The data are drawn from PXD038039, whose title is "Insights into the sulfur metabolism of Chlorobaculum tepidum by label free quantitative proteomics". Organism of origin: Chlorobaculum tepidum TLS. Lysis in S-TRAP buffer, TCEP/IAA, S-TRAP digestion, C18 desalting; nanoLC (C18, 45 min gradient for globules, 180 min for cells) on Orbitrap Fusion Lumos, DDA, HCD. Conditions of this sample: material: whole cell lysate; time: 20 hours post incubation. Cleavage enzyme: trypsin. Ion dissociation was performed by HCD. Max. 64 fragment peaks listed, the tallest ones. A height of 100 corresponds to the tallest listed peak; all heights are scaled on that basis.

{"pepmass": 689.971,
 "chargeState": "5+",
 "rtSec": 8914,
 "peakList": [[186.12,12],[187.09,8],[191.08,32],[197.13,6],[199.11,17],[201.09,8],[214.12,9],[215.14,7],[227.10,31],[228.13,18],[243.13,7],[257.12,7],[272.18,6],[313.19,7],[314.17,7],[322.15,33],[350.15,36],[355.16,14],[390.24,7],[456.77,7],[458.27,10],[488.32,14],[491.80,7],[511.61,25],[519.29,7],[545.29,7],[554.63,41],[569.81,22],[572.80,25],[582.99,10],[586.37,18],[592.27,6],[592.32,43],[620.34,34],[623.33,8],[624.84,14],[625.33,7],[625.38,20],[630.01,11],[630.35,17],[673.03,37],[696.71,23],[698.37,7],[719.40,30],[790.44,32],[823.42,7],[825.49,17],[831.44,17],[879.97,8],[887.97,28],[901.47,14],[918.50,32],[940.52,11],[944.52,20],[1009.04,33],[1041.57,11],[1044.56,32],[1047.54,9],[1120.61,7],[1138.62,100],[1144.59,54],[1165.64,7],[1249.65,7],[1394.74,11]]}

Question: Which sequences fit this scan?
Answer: RTSIKPEVVVGNHDELLEALTPEQAVTESKR (almost certain, 99%)

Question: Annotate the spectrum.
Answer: y10 (1144.59), b16+++ (592.32), b15+++ (554.63), b18+++ (673.03), y5 (620.34), b18++ (1009.04), y8 (918.50), y7 (790.44), b19++ (1044.56), internal PE (227.10), y6 (719.40), b16++ (887.97), y10++ (572.80), b14+++ (511.61), b19+++ (696.71), b17++ (944.52), b5 (586.37), b17+++ isotope (630.35), internal TP (199.11), b15++ (831.44), y8-NH3 (901.47), internal PEQ (355.16), b17+++ (630.01), b4 (458.27), y9 (1047.54), y11++ (623.33), internal EA (201.09), internal EL (243.13), internal LT (215.14), y3 (390.24), internal LEA (314.17), y4 (519.29), internal LT-H2O (197.13)

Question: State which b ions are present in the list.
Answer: b4, b5, b14, b15, b16, b17, b18 and b19.